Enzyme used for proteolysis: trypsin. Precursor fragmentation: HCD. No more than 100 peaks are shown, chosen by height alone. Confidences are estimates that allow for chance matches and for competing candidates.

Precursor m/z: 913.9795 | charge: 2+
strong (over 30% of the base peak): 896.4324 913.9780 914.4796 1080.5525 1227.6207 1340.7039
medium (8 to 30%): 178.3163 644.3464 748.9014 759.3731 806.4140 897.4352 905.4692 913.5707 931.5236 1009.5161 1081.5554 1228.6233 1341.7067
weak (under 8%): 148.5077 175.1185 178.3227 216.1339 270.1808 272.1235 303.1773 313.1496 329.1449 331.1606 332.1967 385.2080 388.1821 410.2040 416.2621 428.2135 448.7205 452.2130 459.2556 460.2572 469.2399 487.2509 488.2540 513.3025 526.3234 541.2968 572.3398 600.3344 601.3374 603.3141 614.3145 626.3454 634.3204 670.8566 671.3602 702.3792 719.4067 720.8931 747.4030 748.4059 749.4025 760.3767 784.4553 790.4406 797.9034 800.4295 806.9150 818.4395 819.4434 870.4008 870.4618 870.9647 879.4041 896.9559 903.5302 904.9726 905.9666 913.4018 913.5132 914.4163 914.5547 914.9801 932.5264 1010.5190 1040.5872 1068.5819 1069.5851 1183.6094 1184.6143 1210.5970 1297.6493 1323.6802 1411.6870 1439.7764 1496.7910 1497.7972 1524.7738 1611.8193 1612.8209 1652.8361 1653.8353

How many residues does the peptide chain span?
It has 16 residues.

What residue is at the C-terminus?
R, that is, arginine.

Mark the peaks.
{"175.1185": "y_1", "216.1339": "b_2", "270.1808": "internal-GVL", "272.1235": "internal-DGV", "303.1773": "y_2", "313.1496": "b_3-H2O", "331.1606": "b_3", "332.1967": "internal-LFA", "385.2080": "internal-DGVL", "388.1821": "b_4", "416.2621": "y_3", "459.2556": "a_5", "460.2572": "a_5 13C", "469.2399": "b_5-H2O", "487.2509": "b_5", "488.2540": "b_5 13C", "572.3398": "a_6", "600.3344": "b_6", "601.3374": "b_6 13C", "614.3145": "y_10++", "644.3464": "y_5", "670.8566": "y_11++", "671.3602": "y_11++ 13C", "719.4067": "a_7", "747.4030": "b_7", "748.4059": "b_7 13C", "748.9014": "y_13++", "749.4025": "y_13++ 13C", "759.3731": "y_6", "760.3767": "y_6 13C", "790.4406": "a_8", "797.9034": "y_14-NH3++", "800.4295": "b_8-H2O", "806.4140": "y_14++", "806.9150": "y_14++ 13C", "818.4395": "b_8", "819.4434": "b_8 13C", "870.4618": "y_15++", "870.9647": "y_15++ 13C", "879.4041": "y_7-NH3", "896.4324": "y_7", "897.4352": "y_7 13C", "903.5302": "a_9", "904.9726": "prec-H2O++", "905.4692": "prec-NH3++", "905.9666": "prec-NH3++ 13C", "913.9780": "prec++", "914.4796": "prec++ 13C", "914.9801": "prec++ 13C2", "931.5236": "b_9", "932.5264": "b_9 13C", "1009.5161": "y_8", "1010.5190": "y_8 13C", "1040.5872": "a_10", "1068.5819": "b_10", "1069.5851": "b_10 13C", "1080.5525": "y_9", "1081.5554": "y_9 13C", "1183.6094": "b_11", "1184.6143": "b_11 13C", "1210.5970": "y_10-NH3", "1227.6207": "y_10", "1228.6233": "y_10 13C", "1297.6493": "b_12", "1323.6802": "y_11-NH3", "1340.7039": "y_11", "1341.7067": "y_11 13C", "1411.6870": "b_13", "1439.7764": "y_12", "1496.7910": "y_13", "1497.7972": "y_13 13C", "1524.7738": "b_14", "1611.8193": "y_14", "1612.8209": "y_14 13C", "1652.8361": "b_15", "1653.8353": "b_15 13C"}

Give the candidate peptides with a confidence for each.
SKDGVLFALHDNNLQR
Confidence in the match: high, 99%

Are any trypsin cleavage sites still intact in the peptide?
Yes, 1: after K2.

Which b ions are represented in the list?
b2, b3, b4, b5, b6, b7, b8, b9, b10, b11, b12, b13, b14 and b15.

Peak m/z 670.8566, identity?
That's y_11++ at m/z 670.8566, in other words the last 11 residues (LFALHDNNLQR), charge 2+.

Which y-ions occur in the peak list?
y1, y2, y3, y5, y6, y7, y8, y9, y10, y11, y12, y13, y14 and y15.